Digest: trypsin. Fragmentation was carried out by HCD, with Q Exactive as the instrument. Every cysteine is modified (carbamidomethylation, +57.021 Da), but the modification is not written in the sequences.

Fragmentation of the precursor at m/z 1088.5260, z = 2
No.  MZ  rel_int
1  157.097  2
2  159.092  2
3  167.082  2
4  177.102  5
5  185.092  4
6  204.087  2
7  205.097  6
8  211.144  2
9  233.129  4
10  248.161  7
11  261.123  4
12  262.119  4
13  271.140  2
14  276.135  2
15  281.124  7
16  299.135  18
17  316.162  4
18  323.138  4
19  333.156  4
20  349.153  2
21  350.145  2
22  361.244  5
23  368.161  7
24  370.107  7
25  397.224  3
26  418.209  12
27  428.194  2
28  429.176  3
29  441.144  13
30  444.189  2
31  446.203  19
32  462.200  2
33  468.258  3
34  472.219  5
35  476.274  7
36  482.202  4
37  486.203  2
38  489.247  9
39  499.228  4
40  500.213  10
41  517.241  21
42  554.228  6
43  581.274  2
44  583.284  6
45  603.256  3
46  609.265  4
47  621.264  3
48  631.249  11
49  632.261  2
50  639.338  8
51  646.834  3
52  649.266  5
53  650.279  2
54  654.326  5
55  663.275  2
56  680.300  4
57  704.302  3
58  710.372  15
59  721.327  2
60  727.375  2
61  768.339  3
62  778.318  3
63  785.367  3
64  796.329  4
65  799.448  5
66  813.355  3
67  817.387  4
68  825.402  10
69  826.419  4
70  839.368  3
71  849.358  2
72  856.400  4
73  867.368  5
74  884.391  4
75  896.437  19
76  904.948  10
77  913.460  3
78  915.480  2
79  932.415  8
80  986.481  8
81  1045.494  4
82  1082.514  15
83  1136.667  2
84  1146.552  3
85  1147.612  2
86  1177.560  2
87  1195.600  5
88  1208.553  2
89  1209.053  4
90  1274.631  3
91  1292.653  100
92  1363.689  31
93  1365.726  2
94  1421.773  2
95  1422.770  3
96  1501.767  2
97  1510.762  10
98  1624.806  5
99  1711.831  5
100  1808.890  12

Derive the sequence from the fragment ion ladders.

Taking the precursor at m/z 1088.5260 with its charge of 2+, we get a neutral mass of 2175.037 Da.

y ladder (C-terminus first), start = water + proton (19.018):
y2 248.161: +229.143 = a gap consistent with K + T
y3 361.244: +113.083 = L/I
y4 476.274: +115.030 = D
y5 639.338: +163.064 = Y
y6 710.372: +71.034 = A
y7 825.402: +115.030 = D
y8 896.437: +71.035 = A
y9 1082.514: +186.077 = W
y10 1195.600: +113.086 = L/I
y11 1292.653: +97.053 = P
y12 1363.689: +71.036 = A
y13 1510.762: +147.073 = F
y14 1624.806: +114.044 = N
y15 1711.831: +87.025 = S
y16 1808.890: +97.059 = P
Subtracting the last y ion from MH+: 367.15 = a gap (residues unknown)

Series: b; read from: N-terminus; start: a proton (1.007):
b2 205.097: +204.090 = a gap consistent with F + G
b3 368.161: +163.064 = Y
b? 813.355: +445.194 = a gap (residues unknown)
b? 884.391: +71.036 = A

Together the steps give [gap 204.090]YPSNFAPLWADAYDL[gap 229.143], with each open stretch written as its mass. I and L are not distinguished.

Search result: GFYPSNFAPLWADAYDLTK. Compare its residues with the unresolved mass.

204.090 = GF (calculated 204.090)
229.143 = TK (calculated 229.143)
The whole peptide comes to 2175.031 Da, against 2175.037 measured.

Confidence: 99%
Fragment annotation:
248.16: y2
361.24: y3
476.27: y4
639.34: y5
710.37: y6
825.40: y7
896.44: y8
1082.51: y9
1195.60: y10
1292.65: y11
646.83: y11^2
1363.69: y12
1510.76: y13
1624.81: y14
1711.83: y15
1808.89: y16
904.95: y16^2
986.48: y17^2
205.10: b2
368.16: b3
813.36: b7
884.39: b8
1274.63: y11-H2O
350.15: b3-H2O
649.27: b6-NH3
796.33: b7-NH3
867.37: b8-NH3
177.10: a2
785.37: a7
856.40: a8
157.10: int. PS-CO
167.08: int. PS-H2O
185.09: int. PS
211.14: int. PL
233.13: int. YP-CO
261.12: int. YP
262.12: int. NF
281.12: int. PSN-H2O
299.14: int. PSN
333.16: int. NFA
349.15: int. SNF
397.22: int. PLW
444.19: int. WADA
446.20: int. PSNF
462.20: int. YPSN
468.26: int. APLW
517.24: int. PSNFA
583.28: int. PLWAD
654.33: int. PLWADA
159.09: W immonium